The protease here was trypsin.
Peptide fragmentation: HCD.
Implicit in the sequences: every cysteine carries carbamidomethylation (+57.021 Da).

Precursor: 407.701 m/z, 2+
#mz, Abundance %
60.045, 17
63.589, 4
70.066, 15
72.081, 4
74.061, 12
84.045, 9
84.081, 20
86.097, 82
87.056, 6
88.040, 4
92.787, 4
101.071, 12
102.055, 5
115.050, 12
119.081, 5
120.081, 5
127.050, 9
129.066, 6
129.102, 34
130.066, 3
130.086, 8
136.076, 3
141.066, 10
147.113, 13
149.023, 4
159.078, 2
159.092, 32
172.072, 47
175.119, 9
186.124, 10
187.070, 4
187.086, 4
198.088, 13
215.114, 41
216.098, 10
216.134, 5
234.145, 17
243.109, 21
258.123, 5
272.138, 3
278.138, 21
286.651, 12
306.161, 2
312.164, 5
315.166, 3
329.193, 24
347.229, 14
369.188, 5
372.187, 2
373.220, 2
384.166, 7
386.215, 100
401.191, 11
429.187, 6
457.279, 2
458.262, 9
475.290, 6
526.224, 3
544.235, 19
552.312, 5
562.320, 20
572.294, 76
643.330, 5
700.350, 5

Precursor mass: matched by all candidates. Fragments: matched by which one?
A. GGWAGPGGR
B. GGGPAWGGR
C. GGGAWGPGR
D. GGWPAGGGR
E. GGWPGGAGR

Best fit: C
b and y ions matched: 5 for A, 5 for B, 11 for C, 3 for D and 3 for E.

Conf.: near certain
Annotated peaks:
175.119 → y1
329.193 → y3
386.215 → y4
572.294 → y5
286.651 → y5^2+
643.330 → y6
700.350 → y7
115.050 → b2
172.072 → b3
243.109 → b4
429.187 → b5
215.114 → y2-17
312.164 → y3-17
369.188 → y4-17
278.138 → y5-17^2+
87.056 → a2
401.191 → a5
101.071 → internal-GA-28
129.066 → internal-GA
258.123 → internal-AW
70.066 → imm. P
159.092 → imm. W
Further peaks fit a co-eluting peptide: GKGEGDLSQLSK, charge 3, m/z 406.88; its peaks: y1 147.113, b2 186.124, y2 234.145, y3 347.229, b4 372.187, y4 475.290, b6 544.235, y5 562.320